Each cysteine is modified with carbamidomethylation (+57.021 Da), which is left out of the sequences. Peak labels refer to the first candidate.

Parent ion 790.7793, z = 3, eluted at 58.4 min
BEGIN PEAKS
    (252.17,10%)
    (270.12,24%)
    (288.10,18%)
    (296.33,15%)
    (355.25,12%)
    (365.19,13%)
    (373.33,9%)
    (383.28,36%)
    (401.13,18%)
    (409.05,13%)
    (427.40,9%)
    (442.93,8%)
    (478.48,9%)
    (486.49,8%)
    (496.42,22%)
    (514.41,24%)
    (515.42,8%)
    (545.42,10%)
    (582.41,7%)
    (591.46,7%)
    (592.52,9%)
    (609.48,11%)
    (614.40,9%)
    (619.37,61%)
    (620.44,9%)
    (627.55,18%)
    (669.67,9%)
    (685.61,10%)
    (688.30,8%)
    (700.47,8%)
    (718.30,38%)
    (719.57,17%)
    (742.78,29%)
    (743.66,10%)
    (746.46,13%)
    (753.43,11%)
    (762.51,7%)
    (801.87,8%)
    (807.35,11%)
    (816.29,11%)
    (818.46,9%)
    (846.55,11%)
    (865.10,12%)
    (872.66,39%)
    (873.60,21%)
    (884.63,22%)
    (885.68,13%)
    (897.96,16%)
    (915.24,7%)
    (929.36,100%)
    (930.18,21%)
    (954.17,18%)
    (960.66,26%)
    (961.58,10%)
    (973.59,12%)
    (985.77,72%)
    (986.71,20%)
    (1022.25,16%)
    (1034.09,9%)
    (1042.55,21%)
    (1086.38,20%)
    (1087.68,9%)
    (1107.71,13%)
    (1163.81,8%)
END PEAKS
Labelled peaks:
929.36 → y15(2+)
985.77 → y16(2+)
872.66 → y14(2+)
718.30 → y18-H2O(3+)
383.28 → b4-H2O
742.78 → y12(2+)
514.41 → b5
884.63 → y7
496.42 → b5-H2O or b13(3+)
1042.55 → y17(2+)
288.10 → b3
627.55 → b6
401.13 → b4
885.68 → y7 iso1
816.29 → y13(2+)
753.43 → y19(3+)
609.48 → b6-H2O or b16(3+)
545.42 → y4
515.42 → b5 iso1
486.49 → a5
442.93 → y7(2+)
582.41 → y14(3+)
Peptide matches:
* LSSLIIIM[+15.9949]PHHVEPLERLEK [very likely, 90%]
Molecular formula: C107H180N28O30S
Explained intensity: 49%
Backbone bonds with an ion: 9 of 19
Measured neutral mass: 2369.316 Da

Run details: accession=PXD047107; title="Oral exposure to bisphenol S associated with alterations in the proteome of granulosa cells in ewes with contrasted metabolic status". Material from Ovis aries was analysed. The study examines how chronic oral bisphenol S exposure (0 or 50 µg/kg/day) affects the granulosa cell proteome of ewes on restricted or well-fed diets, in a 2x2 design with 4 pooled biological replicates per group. Recorded for this sample: strain: Ile-de-France; material: granulosa cells from preovulatory follicles; fraction: gel band 3. Enzyme: trypsin. Acquisition was done on LTQ Orbitrap Velos. Fragment m/z values are accurate only to about 0.5.